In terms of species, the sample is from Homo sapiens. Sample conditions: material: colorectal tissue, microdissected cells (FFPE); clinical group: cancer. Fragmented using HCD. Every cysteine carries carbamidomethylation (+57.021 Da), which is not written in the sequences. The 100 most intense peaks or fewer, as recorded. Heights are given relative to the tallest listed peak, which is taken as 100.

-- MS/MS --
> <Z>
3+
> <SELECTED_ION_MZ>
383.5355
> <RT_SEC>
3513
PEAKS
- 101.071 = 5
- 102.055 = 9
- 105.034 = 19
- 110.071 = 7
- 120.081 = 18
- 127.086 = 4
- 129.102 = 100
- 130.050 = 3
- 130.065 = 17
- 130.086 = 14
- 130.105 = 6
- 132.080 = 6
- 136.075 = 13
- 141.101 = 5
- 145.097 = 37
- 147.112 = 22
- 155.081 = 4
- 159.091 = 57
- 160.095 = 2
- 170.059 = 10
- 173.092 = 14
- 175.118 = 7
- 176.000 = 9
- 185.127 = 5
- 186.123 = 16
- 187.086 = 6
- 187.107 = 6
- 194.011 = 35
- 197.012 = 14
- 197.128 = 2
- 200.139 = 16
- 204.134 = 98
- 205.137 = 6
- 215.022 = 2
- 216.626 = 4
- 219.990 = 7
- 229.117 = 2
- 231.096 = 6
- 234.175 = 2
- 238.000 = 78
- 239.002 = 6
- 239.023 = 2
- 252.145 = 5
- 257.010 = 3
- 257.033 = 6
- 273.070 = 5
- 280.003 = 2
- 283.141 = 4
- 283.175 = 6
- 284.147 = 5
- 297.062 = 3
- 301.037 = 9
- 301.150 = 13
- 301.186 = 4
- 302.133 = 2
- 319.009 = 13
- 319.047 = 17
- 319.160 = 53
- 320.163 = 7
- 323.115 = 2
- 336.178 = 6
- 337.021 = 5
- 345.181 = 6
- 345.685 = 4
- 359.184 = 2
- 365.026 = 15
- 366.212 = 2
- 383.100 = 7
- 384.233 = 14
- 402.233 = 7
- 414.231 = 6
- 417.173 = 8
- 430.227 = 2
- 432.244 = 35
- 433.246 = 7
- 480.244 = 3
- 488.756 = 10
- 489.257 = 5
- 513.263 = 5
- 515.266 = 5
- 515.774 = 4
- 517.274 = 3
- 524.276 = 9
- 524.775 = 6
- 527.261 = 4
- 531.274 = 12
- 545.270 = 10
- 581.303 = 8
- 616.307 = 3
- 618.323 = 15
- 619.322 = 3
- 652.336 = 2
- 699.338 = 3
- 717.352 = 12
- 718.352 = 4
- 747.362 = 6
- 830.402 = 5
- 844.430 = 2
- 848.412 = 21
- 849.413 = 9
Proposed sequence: TAKTEWLDGK, very high
Modifications: none
Elemental formula: C51H81N13O17
Calculated monoisotopic mass: 1147.5873 Da
Error: -2.3 ppm
Cleavages seen: 9 of 9
Observed mass: 1147.585 Da
Order taken from the database: none
Assigned peaks: 102.055 [immonium E]; 129.102 [y1-H2O]; 130.086 [y1-NH3]; 145.097 [a2]; 147.112 [y1]; 155.081 [b2-H2O]; 159.091 [immonium W]; 160.095 [immonium W M+1]; 173.092 [b2]; 186.123 [y2-H2O]; 187.107 [y2-NH3]; 200.139 [int(AK)]; 204.134 [y2]; 205.137 [y2 M+1]; 216.626 [y4 2+]; 229.117 [int(LD)]; 231.096 [int(TE)]; 283.175 [b3-H2O]; 301.150 [y3-H2O]; 301.186 [b3]; 302.133 [y3-NH3]; 319.160 [y3]; 320.163 [y3 M+1]; 359.184 [b6 2+]; 402.233 [b4]; 414.231 [y4-H2O]; 417.173 [int(TEW)]; 430.227 [int(AKTE)]; 432.244 [y4]; 433.246 [y4 M+1]; 480.244 [y8-NH3 2+]; 488.756 [y8 2+]; 489.257 [y8 2+ M+1]; 513.263 [b5-H2O]; 515.266 [y9-H2O 2+]; 524.276 [y9 2+]; 524.775 [y9 2+ M+1]; 531.274 [b5]; 545.270 [int(KTEW)]; 618.323 [y5]; 619.322 [y5 M+1]; 699.338 [b6-H2O]; 717.352 [b6]; 718.352 [b6 M+1]; 747.362 [y6]; 830.402 [y7-H2O]; 848.412 [y7]; 849.413 [y7 M+1]